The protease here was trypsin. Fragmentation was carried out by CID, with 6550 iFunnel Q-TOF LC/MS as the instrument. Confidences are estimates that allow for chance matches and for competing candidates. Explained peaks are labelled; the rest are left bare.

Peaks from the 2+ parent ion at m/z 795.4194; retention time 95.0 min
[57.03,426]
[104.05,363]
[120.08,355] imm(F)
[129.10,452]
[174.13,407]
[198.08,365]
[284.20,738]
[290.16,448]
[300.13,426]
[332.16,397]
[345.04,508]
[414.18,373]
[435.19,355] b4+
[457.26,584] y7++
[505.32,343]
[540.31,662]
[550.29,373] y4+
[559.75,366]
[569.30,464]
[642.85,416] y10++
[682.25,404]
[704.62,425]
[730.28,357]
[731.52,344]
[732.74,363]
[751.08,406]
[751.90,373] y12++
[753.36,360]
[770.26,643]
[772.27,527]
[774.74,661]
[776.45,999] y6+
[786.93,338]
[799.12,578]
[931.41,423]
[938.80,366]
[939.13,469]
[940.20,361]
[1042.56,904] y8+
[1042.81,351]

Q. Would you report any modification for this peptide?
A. No, none to report.

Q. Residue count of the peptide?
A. Residues: 13.

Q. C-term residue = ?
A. Arginine, written R.

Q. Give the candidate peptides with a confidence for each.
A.
1. SAFELEHIIEFVR 0.99

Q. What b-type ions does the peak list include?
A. b4.

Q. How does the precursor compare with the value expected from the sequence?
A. Calculated m/z: 795.4197; error: -0.4 ppm.

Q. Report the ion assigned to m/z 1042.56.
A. That peak, m/z 1042.56, is y8+: the last 8 residues (EHIIEFVR), charge 1+.